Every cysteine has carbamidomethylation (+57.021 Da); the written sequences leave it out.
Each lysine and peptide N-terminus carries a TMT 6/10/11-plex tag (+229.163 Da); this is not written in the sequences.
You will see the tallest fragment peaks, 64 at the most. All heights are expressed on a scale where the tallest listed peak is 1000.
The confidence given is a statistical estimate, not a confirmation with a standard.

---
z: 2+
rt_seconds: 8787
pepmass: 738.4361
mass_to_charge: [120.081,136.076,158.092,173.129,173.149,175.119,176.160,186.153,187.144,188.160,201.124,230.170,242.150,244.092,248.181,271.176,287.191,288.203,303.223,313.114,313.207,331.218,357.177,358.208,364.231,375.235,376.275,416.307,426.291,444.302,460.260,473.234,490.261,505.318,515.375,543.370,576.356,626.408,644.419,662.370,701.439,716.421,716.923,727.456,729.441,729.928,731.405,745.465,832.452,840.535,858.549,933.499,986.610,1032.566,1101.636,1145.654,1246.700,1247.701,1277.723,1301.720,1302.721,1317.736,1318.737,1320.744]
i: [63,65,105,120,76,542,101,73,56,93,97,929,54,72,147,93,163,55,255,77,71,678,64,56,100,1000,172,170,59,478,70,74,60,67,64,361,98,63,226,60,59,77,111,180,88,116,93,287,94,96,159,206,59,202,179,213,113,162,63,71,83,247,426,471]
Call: TIVTTLQDSIR
Match confidence: firm
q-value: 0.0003; Measured neutral mass: 1474.858 Da; Order not shown by the fragments: none
Interpreted peaks: 375.235: y3 | 230.170: whole tag | 331.218: b1 | 175.119: y1 | 444.302: b2 | 543.370: b3 | 745.465: b5 | 303.223: a1 | 644.419: b4 | 1145.654: y10 | 933.499: y8 | 1032.566: y9 | 727.456: b5-H2O | 1101.636: b8 | 416.307: a2 | 858.549: b6 | 173.129: int. VT-CO | 729.928: precursor-NH3^2 | 158.092: y1-NH3 | 201.124: int. VT | 840.535: b6-H2O | 832.452: y7 | 731.405: y6 | 271.176: y2-NH3 | 473.234: y4-NH3 | 244.092: int. QD | 357.177: int. LQD | 515.375: a3 | 626.408: b4-H2O | 490.261: y4 | 986.610: b7 | 426.291: b2-H2O | 358.208: y3-NH3 | 288.203: y2 | 242.150: int. LQ

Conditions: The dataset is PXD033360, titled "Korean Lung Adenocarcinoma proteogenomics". The sample originates from Homo sapiens. Sample conditions: material: lung tissue; clinical group: never-smoker lung adenocarcinoma without EGFR or ALK alteration; extract: tryptic peptides, high-pH reversed-phase fraction, global proteome; fraction: 10. Cleavage enzyme: trypsin. The instrument in this experiment was Q Exactive; ions were fragmented by HCD.